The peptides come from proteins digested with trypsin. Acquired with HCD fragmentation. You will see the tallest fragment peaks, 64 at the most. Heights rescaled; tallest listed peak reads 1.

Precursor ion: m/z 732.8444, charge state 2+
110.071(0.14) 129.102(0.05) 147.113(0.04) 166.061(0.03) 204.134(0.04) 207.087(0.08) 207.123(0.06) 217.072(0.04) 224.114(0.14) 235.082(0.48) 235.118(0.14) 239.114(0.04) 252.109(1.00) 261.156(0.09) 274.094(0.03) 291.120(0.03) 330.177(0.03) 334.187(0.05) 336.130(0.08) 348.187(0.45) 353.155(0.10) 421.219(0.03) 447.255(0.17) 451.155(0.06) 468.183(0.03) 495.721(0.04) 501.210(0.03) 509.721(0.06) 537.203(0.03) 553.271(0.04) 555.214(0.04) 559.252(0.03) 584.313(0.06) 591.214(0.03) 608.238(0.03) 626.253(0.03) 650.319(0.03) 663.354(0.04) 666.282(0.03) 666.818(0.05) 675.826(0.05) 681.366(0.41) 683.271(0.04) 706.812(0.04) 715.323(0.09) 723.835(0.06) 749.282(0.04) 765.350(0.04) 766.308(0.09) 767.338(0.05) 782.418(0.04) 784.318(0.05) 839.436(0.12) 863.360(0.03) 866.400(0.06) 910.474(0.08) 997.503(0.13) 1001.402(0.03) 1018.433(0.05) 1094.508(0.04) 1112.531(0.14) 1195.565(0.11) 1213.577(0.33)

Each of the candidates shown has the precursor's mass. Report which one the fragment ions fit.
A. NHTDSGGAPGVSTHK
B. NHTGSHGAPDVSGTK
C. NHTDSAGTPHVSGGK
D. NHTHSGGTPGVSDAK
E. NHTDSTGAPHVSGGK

It is C, NHTDSAGTPHVSGGK. b and y ions with a match: 10 for A, 6 for B, 24 for C, 6 for D and 20 for E.

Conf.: 0.99
Fragment assignments:
- 110.071: imm(H)
- 129.102: y1-H2O
- 147.113: y1
- 204.134: y2
- 207.123: int(PH-CO)
- 224.114: a2
- 235.082: b2-NH3
- 235.118: int(PH)
- 239.114: int(HT)
- 252.109: b2
- 261.156: y3
- 330.177: y4-H2O
- 334.187: int(PHV)
- 336.130: b3-NH3
- 348.187: y4
- 353.155: b3
- 421.219: int(PHVS)
- 447.255: y5
- 451.155: b4-NH3
- 468.183: b4
- 501.210: b10-NH3++
- 509.721: b10++
- 537.203: b5-H2O
- 555.214: b5
- 559.252: b11++
- 584.313: y6
- 608.238: b6-H2O
- 626.253: b6
- 663.354: y7-H2O
- 666.818: y14-H2O++
- 675.826: y14++
- 681.366: y7
- 683.271: b7
- 723.835: p-H2O++
- 766.308: b8-H2O
- 782.418: y8
- 784.318: b8
- 839.436: y9
- 863.360: b9-H2O
- 910.474: y10
- 997.503: y11
- 1001.402: b10-NH3
- 1018.433: b10
- 1094.508: y12-H2O
- 1112.531: y12
- 1195.565: y13-H2O
- 1213.577: y13